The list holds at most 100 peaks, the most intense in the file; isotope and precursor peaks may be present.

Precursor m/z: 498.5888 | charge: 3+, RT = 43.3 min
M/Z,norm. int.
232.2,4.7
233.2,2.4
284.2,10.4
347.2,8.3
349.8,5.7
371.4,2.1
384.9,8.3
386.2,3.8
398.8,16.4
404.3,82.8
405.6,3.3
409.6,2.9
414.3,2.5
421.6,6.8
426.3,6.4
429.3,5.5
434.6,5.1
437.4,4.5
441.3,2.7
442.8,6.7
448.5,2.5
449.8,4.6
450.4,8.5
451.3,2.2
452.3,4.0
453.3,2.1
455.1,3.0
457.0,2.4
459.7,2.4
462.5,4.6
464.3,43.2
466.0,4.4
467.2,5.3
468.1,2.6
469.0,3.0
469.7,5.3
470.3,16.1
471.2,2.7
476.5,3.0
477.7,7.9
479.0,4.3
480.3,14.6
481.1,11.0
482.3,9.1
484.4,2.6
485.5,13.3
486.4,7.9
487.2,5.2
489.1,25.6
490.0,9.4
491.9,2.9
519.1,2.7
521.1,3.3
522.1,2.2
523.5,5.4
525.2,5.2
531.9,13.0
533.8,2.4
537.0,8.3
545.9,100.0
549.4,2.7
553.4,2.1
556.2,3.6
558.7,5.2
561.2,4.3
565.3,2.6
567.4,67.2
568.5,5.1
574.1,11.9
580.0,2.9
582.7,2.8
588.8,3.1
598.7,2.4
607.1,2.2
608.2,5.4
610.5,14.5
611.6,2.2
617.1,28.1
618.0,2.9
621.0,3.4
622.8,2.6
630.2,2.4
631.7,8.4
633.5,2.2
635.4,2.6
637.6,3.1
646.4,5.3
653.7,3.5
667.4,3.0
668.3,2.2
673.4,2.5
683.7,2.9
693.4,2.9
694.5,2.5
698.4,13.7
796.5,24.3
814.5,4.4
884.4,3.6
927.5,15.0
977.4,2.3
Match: RQVLIGEMYGDGR
Confidence: 99%
Molecular formula: C63H104N20O20S; Theoretical neutral mass: 1492.7456 Da; Precursor error: -0.7 ppm; Bonds covered: 6 of 12; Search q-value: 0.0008; From protein: Complex 1 LYR protein domain-containing protein (A0A8W8K7J8); Position in protein: 66-78; Organism: Magallana gigas; Stretches of unproven order: R1-I5, G6-E7, G12-R13
Labelled peaks:
ion	m/z
y2	232.2
y5++	284.2
y3	347.2
b7++	398.8
y4	404.3
b8++	464.3
b9-H2O++	537.0
b9++	545.9
y5	567.4
y5 13C	568.5
b5	610.5
b5 13C	611.6
b11++	631.7
y6	698.4
b7	796.5
y8	884.4
b8	927.5

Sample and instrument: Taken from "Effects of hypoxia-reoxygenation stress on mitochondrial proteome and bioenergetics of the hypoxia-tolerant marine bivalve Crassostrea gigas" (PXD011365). The sample was prepared from Magallana gigas. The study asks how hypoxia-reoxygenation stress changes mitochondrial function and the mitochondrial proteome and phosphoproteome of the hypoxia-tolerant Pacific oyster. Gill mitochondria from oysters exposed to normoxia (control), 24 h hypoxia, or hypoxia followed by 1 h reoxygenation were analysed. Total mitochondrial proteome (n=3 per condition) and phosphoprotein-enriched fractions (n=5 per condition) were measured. The peptides come from proteins digested with trypsin. Precursor fragmentation: CID. Fragment m/z values are accurate only to about 0.5.